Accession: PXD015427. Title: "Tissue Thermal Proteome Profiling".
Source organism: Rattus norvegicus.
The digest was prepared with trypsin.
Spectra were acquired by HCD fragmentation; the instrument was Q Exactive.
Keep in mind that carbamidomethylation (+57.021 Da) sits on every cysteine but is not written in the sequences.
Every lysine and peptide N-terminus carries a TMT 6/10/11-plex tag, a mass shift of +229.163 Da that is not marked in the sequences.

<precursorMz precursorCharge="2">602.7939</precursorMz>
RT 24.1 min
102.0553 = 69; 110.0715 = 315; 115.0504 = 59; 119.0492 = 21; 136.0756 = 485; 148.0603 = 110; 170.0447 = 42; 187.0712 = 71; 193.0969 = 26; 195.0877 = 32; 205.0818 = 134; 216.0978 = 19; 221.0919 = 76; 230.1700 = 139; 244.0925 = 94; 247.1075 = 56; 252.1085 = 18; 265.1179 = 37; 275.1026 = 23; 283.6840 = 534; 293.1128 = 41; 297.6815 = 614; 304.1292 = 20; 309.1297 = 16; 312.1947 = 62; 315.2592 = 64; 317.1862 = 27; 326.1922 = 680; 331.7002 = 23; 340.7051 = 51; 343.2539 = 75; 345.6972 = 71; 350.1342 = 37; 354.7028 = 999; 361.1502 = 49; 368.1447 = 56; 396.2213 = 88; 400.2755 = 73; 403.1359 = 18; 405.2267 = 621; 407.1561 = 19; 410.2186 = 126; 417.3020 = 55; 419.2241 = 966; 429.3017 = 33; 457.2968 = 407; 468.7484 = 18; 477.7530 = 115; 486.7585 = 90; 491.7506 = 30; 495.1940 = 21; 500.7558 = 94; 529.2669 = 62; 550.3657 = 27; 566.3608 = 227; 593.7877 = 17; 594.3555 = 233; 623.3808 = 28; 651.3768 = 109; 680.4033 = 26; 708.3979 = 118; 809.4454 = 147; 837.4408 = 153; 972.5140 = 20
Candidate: IGGHGGEYGE, 99%
Modifications: only the fixed ones
Mass error: +0.8 ppm
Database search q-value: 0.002
Precursor neutral mass: 1203.573 Da
Peak identities: 102.0553 = E immonium, 110.0715 = H immonium, 115.0504 = int GG, 136.0756 = Y immonium, 148.0603 = y1+, 187.0712 = y2-H2O+, 193.0969 = int YG-CO, 195.0877 = int GH, 205.0818 = y2+, 221.0919 = int YG, 230.1700 = tag ion, 244.0925 = int GGE, 252.1085 = int GGH, 265.1179 = int EY-CO, 275.1026 = int EY-H2O, 293.1128 = int EY, 309.1297 = int GGHG, 315.2592 = a1+, 317.1862 = b5-H2O++, 326.1922 = b5++, 343.2539 = b1+, 345.6972 = b6-H2O++, 350.1342 = y3-H2O+, 354.7028 = b6++, 368.1447 = y3+, 400.2755 = b2+, 407.1561 = int GGEY, 410.2186 = b7-H2O++, 419.2241 = b7++, 429.3017 = a3+, 457.2968 = b3+, 491.7506 = b8-H2O++, 500.7558 = b8++, 529.2669 = b9++, 566.3608 = a4+, 593.7877 = prec-H2O++, 594.3555 = b4+, 623.3808 = a5+, 651.3768 = b5+, 680.4033 = a6+, 708.3979 = b6+, 809.4454 = a7+, 837.4408 = b7+